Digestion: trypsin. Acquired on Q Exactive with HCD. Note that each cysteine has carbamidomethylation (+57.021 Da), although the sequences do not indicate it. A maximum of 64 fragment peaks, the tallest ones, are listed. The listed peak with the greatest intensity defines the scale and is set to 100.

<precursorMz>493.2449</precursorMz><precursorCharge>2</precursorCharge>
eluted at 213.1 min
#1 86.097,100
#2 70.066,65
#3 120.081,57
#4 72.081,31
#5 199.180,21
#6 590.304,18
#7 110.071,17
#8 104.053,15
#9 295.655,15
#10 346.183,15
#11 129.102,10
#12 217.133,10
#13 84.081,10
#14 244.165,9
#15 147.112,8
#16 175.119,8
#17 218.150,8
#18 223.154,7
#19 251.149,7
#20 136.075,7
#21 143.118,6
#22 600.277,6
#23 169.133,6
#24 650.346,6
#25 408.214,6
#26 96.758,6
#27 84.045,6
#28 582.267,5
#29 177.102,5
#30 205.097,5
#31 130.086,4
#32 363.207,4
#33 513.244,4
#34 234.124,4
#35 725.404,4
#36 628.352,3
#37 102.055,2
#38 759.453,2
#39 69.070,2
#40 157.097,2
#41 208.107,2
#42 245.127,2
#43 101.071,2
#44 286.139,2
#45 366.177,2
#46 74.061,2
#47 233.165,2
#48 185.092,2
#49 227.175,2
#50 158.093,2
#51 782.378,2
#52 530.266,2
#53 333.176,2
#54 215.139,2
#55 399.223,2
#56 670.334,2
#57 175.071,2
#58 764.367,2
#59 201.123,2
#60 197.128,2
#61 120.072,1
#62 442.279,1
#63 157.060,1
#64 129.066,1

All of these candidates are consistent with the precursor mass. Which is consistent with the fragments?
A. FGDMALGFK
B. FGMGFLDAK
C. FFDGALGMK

The answer is B. b and y ions matched: 2 for A, 5 for B and 2 for C.

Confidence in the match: high
Peak labels: {"147.112": "y1 +K", "218.150": "y2 +A", "333.176": "y3 +D", "650.346": "y6 +GFL", "205.097": "b2 +FG", "129.102": "y1-H2O", "130.086": "y1-NH3", "201.123": "y2-NH3", "764.367": "y7-NH3", "177.102": "a2", "84.081": "imm K-NH3", "86.097": "imm L/I", "104.053": "imm M", "120.081": "imm F"}
Likely co-fragmented peptide: HIDFSLSSPFGGGR [z=3] - y1 175.119, b2 251.149, y4 346.183, b3 366.177, b4 513.244, y6 590.304, b5 600.277